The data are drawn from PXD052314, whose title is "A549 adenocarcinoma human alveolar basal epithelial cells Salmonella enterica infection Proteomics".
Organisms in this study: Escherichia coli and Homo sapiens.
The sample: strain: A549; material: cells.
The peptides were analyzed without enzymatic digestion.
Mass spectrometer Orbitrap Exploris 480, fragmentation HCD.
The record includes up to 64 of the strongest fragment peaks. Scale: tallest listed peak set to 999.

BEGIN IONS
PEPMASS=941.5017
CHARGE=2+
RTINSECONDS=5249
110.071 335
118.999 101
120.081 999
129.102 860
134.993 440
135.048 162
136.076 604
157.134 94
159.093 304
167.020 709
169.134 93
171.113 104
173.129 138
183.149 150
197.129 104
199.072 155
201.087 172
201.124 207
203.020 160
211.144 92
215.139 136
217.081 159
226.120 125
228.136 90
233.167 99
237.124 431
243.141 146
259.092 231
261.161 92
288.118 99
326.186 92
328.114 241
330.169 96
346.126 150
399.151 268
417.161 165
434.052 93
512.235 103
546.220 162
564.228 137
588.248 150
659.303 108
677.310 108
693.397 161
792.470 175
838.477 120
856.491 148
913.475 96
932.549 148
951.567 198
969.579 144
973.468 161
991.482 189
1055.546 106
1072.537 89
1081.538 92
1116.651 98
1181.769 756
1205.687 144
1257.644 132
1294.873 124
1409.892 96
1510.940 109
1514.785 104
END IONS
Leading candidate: ESEAFLSNLVVNKTIFA
Reliability: high, 99%
Molecular formula: C86H136N20O27 | Mass error: +0.2 ppm | Matched intensity: 33% | Bonds covered: 9 of 16 | Taxon: Homo sapiens | Measured neutral mass: 1880.989 Da
Fragment annotation: y2 at 237.124 | y6 at 693.397 | y7 at 792.470 | y11 at 1205.687 | b2 at 217.081 | b3 at 346.126 | b4 at 417.161 | b5 at 564.228 | b6 at 677.310 | b9 at 991.482 | b2-H2O at 199.072 | b3-H2O at 328.114 | b4-H2O at 399.151 | b5-H2O at 546.220 | b6-H2O at 659.303 | b9-H2O at 973.468 | b10-H2O at 1072.537 | b14-H2O at 1514.785 | int. SEA at 288.118 | Imm-F at 120.081